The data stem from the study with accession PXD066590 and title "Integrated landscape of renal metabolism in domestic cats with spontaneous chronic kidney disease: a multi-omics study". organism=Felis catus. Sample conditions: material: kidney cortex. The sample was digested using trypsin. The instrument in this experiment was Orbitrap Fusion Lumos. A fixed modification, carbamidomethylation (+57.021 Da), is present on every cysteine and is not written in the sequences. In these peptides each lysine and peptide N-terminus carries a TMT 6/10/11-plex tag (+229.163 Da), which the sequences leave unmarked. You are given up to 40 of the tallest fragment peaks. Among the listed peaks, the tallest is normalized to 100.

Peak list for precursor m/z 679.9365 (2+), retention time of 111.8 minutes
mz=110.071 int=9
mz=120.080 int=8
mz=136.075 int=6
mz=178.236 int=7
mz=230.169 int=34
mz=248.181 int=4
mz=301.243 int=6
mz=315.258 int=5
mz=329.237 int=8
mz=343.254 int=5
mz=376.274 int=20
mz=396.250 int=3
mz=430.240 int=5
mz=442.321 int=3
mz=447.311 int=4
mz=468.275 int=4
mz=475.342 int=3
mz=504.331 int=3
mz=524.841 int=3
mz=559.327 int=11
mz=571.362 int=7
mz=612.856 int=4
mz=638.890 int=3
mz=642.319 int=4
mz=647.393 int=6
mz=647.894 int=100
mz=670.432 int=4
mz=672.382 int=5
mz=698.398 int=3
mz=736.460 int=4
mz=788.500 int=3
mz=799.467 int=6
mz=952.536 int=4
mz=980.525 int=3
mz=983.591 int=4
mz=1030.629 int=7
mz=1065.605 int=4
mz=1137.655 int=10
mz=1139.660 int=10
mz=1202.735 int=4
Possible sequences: {"VIEVELAK": 0.99}
Modified residues: only the fixed ones
Monoisotopic mass: 1357.8586 Da
Precursor mass error: -0.1 ppm
Matched intensity: 31%
Bond coverage: 7 of 7
From protein: Microtubule actin crosslinking factor 1 (MACF1, A0ABI8AGN4)
Protein positions: 6388-6395
Precursor neutral mass: 1357.858 Da
Order not fixed by the main ion series: none
Annotation:
230.169  cleaved tag
301.243  a1
329.237  b1
376.274  y1
442.321  b2
447.311  y2
571.362  b3
670.432  b4
788.500  y5
799.467  b5
983.591  b7
1030.629  y7